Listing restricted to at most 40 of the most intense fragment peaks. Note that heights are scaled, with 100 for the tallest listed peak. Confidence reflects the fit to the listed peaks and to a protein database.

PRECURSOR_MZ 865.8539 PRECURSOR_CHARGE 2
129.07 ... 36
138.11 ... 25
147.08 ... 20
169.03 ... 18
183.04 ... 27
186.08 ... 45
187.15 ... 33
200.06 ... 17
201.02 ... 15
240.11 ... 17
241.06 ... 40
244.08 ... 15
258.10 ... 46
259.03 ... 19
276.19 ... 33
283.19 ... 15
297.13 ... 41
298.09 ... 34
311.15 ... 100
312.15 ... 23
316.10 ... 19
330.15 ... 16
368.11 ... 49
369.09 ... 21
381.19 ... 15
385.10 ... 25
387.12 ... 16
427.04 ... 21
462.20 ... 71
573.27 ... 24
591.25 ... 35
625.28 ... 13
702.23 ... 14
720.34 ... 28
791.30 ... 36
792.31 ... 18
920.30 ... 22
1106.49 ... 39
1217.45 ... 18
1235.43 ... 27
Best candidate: [Dehydrated]-EAQGQEGEEAEEGEEK
ID confidence: 99%
Formula: C68H103N19O34 | Theoretical neutral mass: 1729.6915 Da | Intensity explained: 60% | Cleavages seen: 12 of 15 | Protein match: Neurofilament heavy polypeptide (Nefh, P19246) | Protein positions: 475-490 | Organism: Mus musculus
Annotation:
b3+	311.15
y4+	462.20
b4+	368.11
y2-H2O+	258.10
y10+	1106.49
y1-H2O+	129.07
y7+	791.30
y5+	591.25
y2+	276.19
y6+	720.34
y11+	1235.43
b2+	183.04
y5-H2O+	573.27
y8+	920.30
y1+	147.08
y11-H2O+	1217.45
y7+ isotope	792.31
y3-H2O+	387.12
a3+	283.19
y6-H2O+	702.23
b6+	625.28

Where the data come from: Sample species: Mus musculus. MS/MS acquired on Orbitrap Fusion Lumos. Fragment masses are of low resolution, good to about 0.5 m/z.